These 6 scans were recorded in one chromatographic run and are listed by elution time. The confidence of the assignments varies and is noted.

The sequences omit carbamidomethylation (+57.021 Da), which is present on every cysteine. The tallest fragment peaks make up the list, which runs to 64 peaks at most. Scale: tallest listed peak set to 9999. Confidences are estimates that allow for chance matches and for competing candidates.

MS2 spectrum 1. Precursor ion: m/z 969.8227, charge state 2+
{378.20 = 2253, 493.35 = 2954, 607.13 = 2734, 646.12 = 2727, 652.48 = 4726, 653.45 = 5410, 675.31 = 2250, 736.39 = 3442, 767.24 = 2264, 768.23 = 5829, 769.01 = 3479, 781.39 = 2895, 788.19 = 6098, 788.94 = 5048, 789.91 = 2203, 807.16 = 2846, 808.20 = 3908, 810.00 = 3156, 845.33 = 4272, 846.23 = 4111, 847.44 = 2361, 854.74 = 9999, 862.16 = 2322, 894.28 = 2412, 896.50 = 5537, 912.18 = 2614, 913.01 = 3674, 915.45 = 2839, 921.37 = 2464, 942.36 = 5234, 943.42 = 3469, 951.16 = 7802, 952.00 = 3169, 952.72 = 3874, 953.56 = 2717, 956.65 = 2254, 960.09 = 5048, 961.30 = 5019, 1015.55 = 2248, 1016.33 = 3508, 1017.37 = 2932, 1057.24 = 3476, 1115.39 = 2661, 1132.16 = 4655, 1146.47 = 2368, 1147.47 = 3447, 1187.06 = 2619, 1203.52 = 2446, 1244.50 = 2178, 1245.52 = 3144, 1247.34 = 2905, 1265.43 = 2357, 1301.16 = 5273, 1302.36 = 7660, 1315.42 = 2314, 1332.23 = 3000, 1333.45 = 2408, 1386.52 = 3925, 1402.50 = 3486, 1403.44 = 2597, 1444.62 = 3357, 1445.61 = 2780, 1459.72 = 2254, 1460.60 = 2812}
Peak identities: y6 607.13, y7 +E 736.39, y8 +A 807.16, y9 +D(ca) 960.09, y11 +AD 1146.47, y12 +T 1247.34, b3 +DDF 378.20, b10 1132.16, b11 +A 1203.52, b12 +E 1332.23, b14 +AG 1460.60, b6-NH3 675.31, b10-NH3 1115.39, b12-NH3 1315.42
Match: DDFANETADDAEAGDSEE + a calcium ion in place of two protons (+37.947 Da) (site open)
How sure: very likely
Measured neutral mass: 1937.631 Da

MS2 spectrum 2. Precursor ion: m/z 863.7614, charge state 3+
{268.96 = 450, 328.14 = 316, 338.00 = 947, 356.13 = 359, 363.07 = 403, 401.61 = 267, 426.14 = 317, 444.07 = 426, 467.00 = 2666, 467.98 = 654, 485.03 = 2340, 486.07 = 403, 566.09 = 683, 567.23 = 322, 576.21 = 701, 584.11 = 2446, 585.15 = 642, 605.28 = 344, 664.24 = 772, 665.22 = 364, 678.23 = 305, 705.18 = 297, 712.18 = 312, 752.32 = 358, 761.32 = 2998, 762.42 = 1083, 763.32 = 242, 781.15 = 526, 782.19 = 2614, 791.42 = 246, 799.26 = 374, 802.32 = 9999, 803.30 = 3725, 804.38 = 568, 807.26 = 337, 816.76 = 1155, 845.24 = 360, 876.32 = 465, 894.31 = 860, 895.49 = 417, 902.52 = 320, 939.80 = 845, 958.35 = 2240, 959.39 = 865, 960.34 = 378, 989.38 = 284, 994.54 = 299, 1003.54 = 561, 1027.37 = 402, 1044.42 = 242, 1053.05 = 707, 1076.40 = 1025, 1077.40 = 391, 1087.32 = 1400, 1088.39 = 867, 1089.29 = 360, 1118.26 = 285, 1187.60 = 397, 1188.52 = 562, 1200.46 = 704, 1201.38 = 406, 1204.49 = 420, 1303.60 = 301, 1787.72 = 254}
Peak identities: y5 576.21, y6 +E 705.18, y7 +P 802.32, y7++ 401.61, y9 +GV 958.35, y10 +E 1087.32, y11 +I 1200.46, y17++ 939.80, y18++ +Q 1003.54, y19++ +V 1053.05, b3 +NN(-nh3)G 268.96, b4 +S 356.13, b5 +E 485.03, b6 +V 584.11, b7 +Q 712.18, b8 +S 799.26, b10 +LD 1027.37, b15++ 816.76, b17 +GV 1787.72, y18-H2O++ 994.54, b4-H2O 338.00, b5-H2O 467.00, b6-H2O 566.09, b8-H2O 781.15, b15-H2O++ 807.26, b8-NH3 or y14++ 782.19, b9-H2O or b17++ 894.31, b5 M+1 486.07, b6-H2O M+1 567.23, b6 M+1 585.15, y7 M+1 803.30, y9 M+1 959.39, y10 M+1 1088.39, y11 M+1 1201.38
Match: NN(-nh3)GSEVQSLDPHKIEGVPESNISR
How sure: long shot
Also possible: N(-nh3)NGSEVQSLDPHKIEGVPESNISR (long shot)
Measured neutral mass: 2588.262 Da

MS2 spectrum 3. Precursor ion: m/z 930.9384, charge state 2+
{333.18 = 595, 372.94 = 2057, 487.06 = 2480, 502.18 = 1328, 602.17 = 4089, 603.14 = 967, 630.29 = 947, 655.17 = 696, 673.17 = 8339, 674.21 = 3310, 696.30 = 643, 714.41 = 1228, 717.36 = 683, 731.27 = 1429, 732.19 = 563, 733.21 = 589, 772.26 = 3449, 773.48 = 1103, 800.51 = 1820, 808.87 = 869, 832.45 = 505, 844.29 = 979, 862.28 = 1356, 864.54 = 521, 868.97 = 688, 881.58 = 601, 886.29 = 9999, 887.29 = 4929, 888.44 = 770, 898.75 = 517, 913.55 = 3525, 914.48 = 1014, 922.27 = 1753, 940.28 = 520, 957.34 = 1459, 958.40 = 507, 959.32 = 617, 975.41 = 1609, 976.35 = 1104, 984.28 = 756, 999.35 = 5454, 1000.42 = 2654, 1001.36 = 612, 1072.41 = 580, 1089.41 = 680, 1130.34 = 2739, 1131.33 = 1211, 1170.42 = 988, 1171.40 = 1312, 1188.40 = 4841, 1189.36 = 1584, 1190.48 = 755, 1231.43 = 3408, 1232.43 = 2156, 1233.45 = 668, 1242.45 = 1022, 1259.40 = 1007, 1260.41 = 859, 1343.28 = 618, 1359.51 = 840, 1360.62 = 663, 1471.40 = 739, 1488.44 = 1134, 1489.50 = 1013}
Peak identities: y5 487.06, y6 +D 602.17, y7 +A 673.17, y8 +V 772.26, y9 +N 886.29, y10 +L 999.35, y11 +M 1130.34, y12 +T 1231.43, y13 +Q 1359.51, y14 +E 1488.44, y15++ +Q 808.87, b3 +MIQ 372.94, b4 +E 502.18, b5 +Q 630.29, b6 +T 731.27, b7 +M 862.28, b8 +L 975.41, b9 +N 1089.41, b10 +V 1188.40, b11 +A 1259.40, y7-H2O 655.17, b7-H2O 844.29, b8-H2O 957.34, b9-NH3 1072.41, b10-H2O 1170.42, b10-NH3 1171.40, b11-NH3 1242.45, y6 M+1 603.14, y7 M+1 674.21, b6 M+1 732.19, y9 M+1 887.29, b8 M+1 976.35, y10 M+1 1000.42, y11 M+1 1131.33, b10 M+1 1189.36, y12 M+1 1232.43, b11 M+1 1260.41, y13 M+1 1360.62, y14 M+1 1489.50
Match: MIQEQTMLNVADN(-nh3)SGAR
How sure: likely
Measured neutral mass: 1859.862 Da

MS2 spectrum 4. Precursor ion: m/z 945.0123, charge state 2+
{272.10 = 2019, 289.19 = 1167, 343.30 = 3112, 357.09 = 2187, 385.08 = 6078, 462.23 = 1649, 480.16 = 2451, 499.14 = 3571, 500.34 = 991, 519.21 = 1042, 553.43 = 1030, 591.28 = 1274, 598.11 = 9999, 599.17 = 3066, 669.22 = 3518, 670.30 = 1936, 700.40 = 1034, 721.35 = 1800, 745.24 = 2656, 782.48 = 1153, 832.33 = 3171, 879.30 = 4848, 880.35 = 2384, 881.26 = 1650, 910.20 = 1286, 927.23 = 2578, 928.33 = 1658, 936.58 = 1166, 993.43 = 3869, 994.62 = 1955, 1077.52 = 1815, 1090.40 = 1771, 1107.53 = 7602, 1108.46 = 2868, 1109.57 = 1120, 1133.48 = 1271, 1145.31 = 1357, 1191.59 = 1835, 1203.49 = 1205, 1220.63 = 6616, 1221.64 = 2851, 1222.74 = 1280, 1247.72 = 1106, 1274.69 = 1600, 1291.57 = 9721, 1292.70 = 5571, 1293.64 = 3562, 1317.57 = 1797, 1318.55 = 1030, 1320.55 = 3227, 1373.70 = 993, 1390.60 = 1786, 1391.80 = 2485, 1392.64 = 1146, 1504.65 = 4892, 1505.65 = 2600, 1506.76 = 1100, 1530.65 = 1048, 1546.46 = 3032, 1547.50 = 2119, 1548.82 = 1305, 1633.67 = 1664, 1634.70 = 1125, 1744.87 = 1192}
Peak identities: y3 +PVK 343.30, y4 +H 480.16, y6 +LQ 721.35, y8 +GT 879.30, y9 +N 993.43, y10 +N 1107.53, y11 +L 1220.63, y12 +A 1291.57, y13 +V 1390.60, y14 +N 1504.65, b2 +(+26)-NM 272.10, b3 +I 385.08, b4 +N 499.14, b5 +V 598.11, b6 +A 669.22, b7 +L 782.48, b14 1546.46, y4-H2O 462.23, y5-NH3 591.28, y10-NH3 1090.40, y11-NH3 1203.49, y13-NH3 1373.70, a3 357.09, b4 M+1 500.34, b5 M+1 599.17, b6 M+1 670.30, y8 M+1 880.35, y9 M+1 994.62, y10 M+1 1108.46, y11 M+1 1221.64, y12 M+1 1292.70, y14 M+1 1505.65, b14 M+1 1547.50
Match: (+26)-NMINVALNNGTLQHPVK
How sure: very likely
Measured neutral mass: 1888.010 Da

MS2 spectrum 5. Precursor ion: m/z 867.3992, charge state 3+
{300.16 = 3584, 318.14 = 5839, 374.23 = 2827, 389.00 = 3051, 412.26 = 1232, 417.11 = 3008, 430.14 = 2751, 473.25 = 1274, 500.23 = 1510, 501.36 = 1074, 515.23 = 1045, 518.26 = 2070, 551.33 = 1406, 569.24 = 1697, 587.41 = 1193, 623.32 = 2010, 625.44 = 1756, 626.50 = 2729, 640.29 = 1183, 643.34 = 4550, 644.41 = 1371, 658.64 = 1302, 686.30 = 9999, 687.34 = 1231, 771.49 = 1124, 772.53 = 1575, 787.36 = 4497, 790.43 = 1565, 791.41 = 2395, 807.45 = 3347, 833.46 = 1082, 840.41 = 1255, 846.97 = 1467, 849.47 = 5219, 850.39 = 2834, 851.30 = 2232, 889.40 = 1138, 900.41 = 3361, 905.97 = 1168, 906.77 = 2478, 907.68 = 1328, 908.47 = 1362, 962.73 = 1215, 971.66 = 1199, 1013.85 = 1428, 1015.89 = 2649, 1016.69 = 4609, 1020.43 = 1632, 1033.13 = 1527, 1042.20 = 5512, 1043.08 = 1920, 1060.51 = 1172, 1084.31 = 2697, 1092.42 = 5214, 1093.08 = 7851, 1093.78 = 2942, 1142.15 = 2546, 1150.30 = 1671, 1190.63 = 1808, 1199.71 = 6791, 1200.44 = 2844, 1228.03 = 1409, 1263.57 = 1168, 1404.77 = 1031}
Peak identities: y3 +NIK 374.23, y6 +PGD 643.34, y7 +M(ox) 790.43, y8 +V 889.40, y9 +M 1020.43, y16++ 906.77, y18++ +TI 1013.85, y19++ +G 1042.20, y20++ +T 1092.42, y21++ +V 1142.15, y22++ +D 1199.71, b3 +TTD 318.14, b4 +V 417.11, b5 +T 518.26, b17++ 905.97, b23++ 1228.03, y19-H2O++ 1033.13, b3-H2O 300.16, b5-H2O 500.23, y6 M+1 644.41
Match: TTDVTGTIELPEGVEMVM(ox)PGDNIK + a calcium ion in place of two protons (+37.947 Da) (site open)
How sure: very likely
Measured neutral mass: 2599.176 Da

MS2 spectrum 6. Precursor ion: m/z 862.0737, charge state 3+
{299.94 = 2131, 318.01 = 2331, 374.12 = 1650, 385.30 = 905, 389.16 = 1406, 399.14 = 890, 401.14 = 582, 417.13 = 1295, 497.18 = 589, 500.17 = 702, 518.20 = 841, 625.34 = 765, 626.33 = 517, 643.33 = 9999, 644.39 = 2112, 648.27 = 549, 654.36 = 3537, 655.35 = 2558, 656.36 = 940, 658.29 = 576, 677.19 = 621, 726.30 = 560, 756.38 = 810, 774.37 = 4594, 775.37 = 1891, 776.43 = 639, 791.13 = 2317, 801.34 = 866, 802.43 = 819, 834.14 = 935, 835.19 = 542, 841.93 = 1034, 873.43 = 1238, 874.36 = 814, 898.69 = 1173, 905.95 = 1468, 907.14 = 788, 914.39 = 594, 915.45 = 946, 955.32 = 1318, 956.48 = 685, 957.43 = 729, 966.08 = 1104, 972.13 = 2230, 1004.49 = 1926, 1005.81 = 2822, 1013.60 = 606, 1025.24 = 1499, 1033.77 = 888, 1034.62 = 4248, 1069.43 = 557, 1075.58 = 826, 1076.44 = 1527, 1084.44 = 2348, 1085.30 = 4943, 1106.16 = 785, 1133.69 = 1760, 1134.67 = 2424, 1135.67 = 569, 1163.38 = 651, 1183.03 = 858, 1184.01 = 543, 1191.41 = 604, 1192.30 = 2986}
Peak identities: y3 +NIK 374.12, y6 +PGD 643.33, y7 +M 774.37, y8 +V 873.43, y9 +M 1004.49, y10 +E 1133.69, y15++ 834.14, y16++ +E 898.69, y17++ +I 955.32, y18++ +T 1005.81, y20++ +TG 1084.44, y22++ +DV 1191.41, b3 +TTD 318.01, b4 +V 417.13, b5 +T 518.20, b14++ 726.30, b15++ +E 791.13, b17++ +MV 905.95, b21++ 1106.16, y6-H2O 625.34, y7-H2O 756.38, b4-H2O 399.14, b5-H2O 500.17, b7-H2O 658.29, b10-H2O 1013.60, a4 389.16, y6 M+1 644.39, y7 M+1 775.37, y8 M+1 874.36
Match: TTDVTGTIELPEGVEMVMPGDNIK with a potassium ion in place of a proton (+37.956 Da) (unlocalised)
How sure: very likely
Measured neutral mass: 2583.199 Da

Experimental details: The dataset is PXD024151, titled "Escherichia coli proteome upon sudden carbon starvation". The sample was taken from Escherichia coli. Recorded for this sample: material: cells. Protease used: trypsin. The spectra come from LTQ Orbitrap Elite, and fragmentation was by CID. Fragments were measured at unit resolution, so match them within 0.5 m/z.